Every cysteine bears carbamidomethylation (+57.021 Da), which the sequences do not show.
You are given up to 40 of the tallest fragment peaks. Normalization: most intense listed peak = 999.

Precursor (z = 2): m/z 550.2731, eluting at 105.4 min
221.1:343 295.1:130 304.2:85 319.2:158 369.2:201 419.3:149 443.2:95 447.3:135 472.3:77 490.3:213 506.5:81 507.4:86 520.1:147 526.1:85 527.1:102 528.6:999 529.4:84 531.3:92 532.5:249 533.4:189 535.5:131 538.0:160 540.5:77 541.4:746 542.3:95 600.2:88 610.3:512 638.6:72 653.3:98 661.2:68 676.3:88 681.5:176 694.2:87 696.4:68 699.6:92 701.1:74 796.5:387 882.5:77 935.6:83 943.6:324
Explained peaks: y3 +TAK at 319.2, y4 +Q at 447.3, y5 +Y at 610.3, y6 +A at 681.5, y7 +D at 796.5, y8 +F at 943.6, b2 +(carb)-LF at 304.2, b3 +D at 419.3, b4 +A at 490.3, b5 +Y at 653.3, b7 +QT at 882.5, b8-H2O at 935.6, precursor-H2O++ at 541.4
Match: (carb)-LFDAYQTAK - 0.85
Share of listed intensity explained: 44%
Cleavages seen: 7 of 8
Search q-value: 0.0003
From protein: Glycine--tRNA ligase beta subunit (glyS, P54381)
Taxon: Bacillus subtilis
Residues whose order the peaks leave open: A8-K9

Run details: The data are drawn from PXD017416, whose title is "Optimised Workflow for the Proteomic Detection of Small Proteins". Species sampled: Bacillus subtilis subsp. subtilis str. 168. Experimental condition: strain: 168 trp+; material: cells; extract: Lys-C digest; method: LTQ Orbitrap Elite, CID. Peptide fragmentation: CID. MS2 resolution: low (0.5 m/z tolerance).